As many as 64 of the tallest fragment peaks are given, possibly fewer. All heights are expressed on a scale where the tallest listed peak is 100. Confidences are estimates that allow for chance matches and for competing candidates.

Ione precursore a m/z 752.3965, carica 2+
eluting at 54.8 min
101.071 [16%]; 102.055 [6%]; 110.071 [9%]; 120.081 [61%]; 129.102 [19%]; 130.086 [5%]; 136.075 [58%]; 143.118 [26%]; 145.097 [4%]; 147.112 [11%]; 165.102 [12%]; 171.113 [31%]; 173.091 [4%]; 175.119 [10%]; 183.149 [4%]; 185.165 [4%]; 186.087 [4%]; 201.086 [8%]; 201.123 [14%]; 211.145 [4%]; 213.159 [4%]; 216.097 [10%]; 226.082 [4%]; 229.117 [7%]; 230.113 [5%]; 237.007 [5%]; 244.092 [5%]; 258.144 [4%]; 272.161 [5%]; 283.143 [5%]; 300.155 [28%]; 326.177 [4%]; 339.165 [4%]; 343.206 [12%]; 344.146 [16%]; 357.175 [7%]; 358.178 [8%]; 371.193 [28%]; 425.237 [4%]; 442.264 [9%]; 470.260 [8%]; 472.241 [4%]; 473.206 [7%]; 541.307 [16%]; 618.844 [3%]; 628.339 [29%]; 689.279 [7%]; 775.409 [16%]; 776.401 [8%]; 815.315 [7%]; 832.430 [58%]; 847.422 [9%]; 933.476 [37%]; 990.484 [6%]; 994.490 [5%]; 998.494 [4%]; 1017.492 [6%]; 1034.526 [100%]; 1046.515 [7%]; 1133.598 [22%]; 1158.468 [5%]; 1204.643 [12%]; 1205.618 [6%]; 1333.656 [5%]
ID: GIEAVTTGFSPTPAR, 99%
Modified residues: none | Theoretical neutral mass: 1502.7729 Da | Explained intensity: 64% | Bonds covered: 11 of 14 | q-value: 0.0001 | Protein match: Sulfatase N-terminal domain-containing protein (VC_A0802, Q9KLE4) | Organism: Vibrio cholerae
Fragment matches: 102.055 [imm. E] | 120.081 [imm. F] | 143.118 [a2] | 171.113 [b2] | 173.091 [int(EA-CO)] | 175.119 [y1] | 201.086 [int(EA)] | 201.123 [int(VT)] | 272.161 [a3] | 300.155 [b3] | 326.177 [y3-NH3] | 343.206 [y3] | 371.193 [b4] | 442.264 [a5] | 470.260 [b5] | 541.307 [y5] | 628.339 [y6] | 775.409 [y7] | 832.430 [y8] | 933.476 [y9] | 1017.492 [y10-NH3] | 1034.526 [y10] | 1133.598 [y11] | 1204.643 [y12] | 1333.656 [y13]

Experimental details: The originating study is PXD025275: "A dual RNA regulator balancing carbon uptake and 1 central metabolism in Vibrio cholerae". Sample species: Vibrio cholerae O1 biovar El Tor str. N16961. Anti-FLAG co-immunoprecipitation from mid-log LB cultures; SP3 cleanup, reduction, alkylation, trypsin digestion; nanoLC on Acclaim PepMap C18 (50 cm) coupled to Q Exactive Plus; Proteome Discoverer SequestHT search. Conditions of this sample: material: cell lysate immunoprecipitate; genotype: wild type with SPA-tagged vcdP over-expression plasmid; treatment: anti-FLAG pull-down; medium: LB; time: mid-log phase. Digest: trypsin. Instrument = Q Exactive Plus; fragmentation = HCD.